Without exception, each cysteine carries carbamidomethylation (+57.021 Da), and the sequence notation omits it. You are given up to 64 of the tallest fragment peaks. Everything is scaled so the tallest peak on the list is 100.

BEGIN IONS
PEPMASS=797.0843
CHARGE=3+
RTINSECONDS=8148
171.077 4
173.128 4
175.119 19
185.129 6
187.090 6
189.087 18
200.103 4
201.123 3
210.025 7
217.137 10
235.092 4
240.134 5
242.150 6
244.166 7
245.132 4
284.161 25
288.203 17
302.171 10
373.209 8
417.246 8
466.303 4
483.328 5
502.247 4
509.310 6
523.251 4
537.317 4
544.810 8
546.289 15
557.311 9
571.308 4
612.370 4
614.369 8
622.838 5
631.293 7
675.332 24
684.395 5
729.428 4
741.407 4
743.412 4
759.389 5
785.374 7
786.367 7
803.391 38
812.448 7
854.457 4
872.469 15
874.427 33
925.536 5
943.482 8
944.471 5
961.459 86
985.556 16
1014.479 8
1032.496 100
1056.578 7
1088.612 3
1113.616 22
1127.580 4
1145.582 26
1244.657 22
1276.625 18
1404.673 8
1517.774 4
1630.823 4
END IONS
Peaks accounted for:
y1: 175.119
y2: 288.203
y3: 417.246
y4: 546.289
y5: 675.332
y6: 803.391
y7: 874.427
y8: 961.459
y9: 1032.496
y10: 1145.582
y11: 1276.625
y12: 1404.673
y13: 1517.774
b2: 189.087
b3: 302.171
b4: 373.209
b5: 502.247
b6: 631.293
b7: 759.389
b8: 872.469
b9: 985.556
b10: 1113.616
b10++: 557.311
b11: 1244.657
b11++: 622.838
y6-H2O: 785.374
y6-NH3: 786.367
y9-H2O: 1014.479
y10-H2O: 1127.580
b2-H2O: 171.077
b3-H2O: 284.161
b8-H2O: 854.457
internal SL-CO: 173.128
internal LA: 185.129
internal AQ: 200.103
internal SL: 201.123
internal MI-CO: 217.137
internal LQ: 242.150
internal MI: 245.132
internal KLLQ: 483.328
Call: TSLAEEKLLQMIASAQEEELR [secure]
Mods: none
Chemical formula: C101H173N27O37S
Calculated monoisotopic mass: 2388.2206 Da
Precursor mass error: +4.4 ppm
Cleavages seen: 19 of 20
Protein: Uncharacterized protein (LtaPh_3535400, A0A640KU25)
Protein positions: 222-242
Organism: Leishmania tarentolae
Residues whose order the peaks leave open: T1-S2

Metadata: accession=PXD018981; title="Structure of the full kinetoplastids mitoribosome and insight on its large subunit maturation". Organisms in this study: Leishmania tarentolae and Trypanosoma cruzi cruzi. The proteins were cleaved with trypsin. The instrument in this experiment was Q Exactive; ions were fragmented by HCD.